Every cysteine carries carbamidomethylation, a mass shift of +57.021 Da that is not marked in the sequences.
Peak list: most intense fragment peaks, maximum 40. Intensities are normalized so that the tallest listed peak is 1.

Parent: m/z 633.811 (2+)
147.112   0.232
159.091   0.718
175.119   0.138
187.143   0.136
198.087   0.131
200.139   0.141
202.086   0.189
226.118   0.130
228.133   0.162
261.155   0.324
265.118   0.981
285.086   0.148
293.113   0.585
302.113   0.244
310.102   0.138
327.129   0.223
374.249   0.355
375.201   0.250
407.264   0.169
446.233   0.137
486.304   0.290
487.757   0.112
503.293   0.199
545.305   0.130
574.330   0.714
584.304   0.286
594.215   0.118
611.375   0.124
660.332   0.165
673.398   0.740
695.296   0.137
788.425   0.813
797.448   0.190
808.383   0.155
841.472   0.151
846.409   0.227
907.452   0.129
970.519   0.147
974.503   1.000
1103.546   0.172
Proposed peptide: YEWDVAEARK - 99%
Formula: C57H83N15O18 | Intensity explained: 61% | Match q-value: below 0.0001
Assignments: y1 147.112 | imm. W 159.091 | a2 265.118 | b2 293.113 | internal-WD 302.113 | y3 374.249 | y8^2 487.757 | y4 503.293 | y5 574.330 | b4 594.215 | y6 673.398 | y7 788.425 | y8 974.503 | y9 1103.546

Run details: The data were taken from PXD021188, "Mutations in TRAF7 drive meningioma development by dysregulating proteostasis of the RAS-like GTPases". Organism of origin: Homo sapiens. Conditions of this sample: material: primary meningeal cells; extract: tryptic digest, total proteome. Protease for the digest: trypsin. The experiment used Q Exactive HF as its mass spectrometer.